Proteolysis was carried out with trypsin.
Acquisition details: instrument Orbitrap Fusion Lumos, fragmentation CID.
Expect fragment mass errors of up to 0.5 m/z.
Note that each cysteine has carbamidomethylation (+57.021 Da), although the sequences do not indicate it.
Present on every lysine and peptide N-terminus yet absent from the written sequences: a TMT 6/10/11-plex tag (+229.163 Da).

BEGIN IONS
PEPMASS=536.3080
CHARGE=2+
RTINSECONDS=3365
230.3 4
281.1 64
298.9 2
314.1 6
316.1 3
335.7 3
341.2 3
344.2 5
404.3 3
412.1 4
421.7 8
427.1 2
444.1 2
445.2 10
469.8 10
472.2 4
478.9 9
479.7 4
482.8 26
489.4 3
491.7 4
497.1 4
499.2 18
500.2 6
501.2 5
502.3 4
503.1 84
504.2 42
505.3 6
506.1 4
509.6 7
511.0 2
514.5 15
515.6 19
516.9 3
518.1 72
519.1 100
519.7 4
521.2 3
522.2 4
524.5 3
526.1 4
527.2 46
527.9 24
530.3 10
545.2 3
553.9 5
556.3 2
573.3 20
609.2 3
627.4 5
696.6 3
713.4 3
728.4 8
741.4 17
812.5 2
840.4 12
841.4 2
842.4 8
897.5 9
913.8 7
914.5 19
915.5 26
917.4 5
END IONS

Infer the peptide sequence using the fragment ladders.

The neutral mass calculated from the precursor m/z 536.3080 and charge 2+ is 1070.601 Da.

With water plus a proton (19.018) as the starting point, the y ladder from the C-terminus reads:
y? 499.2: +480.2 = a stretch that the mass alone does not identify
y? 627.4: +128.2 = Q
y? 728.4: +101.0 = T
Last y ion to whole peptide (MH+): 343.2 = N with the terminal +229.16

Reading from the N-terminal end, the b series starts at a proton (1.007):
b1 344.2: +343.2 = N with the terminal +229.16
b2 445.2: +101.0 = T
b3 573.3: +128.1 = Q
b5 741.4: +168.1 = maybe A + P; order not shown
b6 840.4: +99.0 = V
b7 897.5: +57.1 = G
Gap from the last b ion to MH+ - H2O: 156.1 = R

These steps get as far as NTQ{168.1}VGR, leaving the gaps open.

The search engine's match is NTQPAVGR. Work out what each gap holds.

- PA: calculated 168.090, observed 168.1
Peptide mass: 1070.604 Da (calculated).

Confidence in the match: 0.99
Ions assigned:
  316.1 a1
  344.2 b1
  427.1 b2-H2O
  445.2 b2
  499.2 y5
  500.2 y5 isotope
  527.2 p-H2O^2
  545.2 a3
  556.3 b3-NH3
  573.3 b3
  627.4 y6
  713.4 a5
  728.4 y7
  741.4 b5
  840.4 b6
  841.4 b6 isotope
  897.5 b7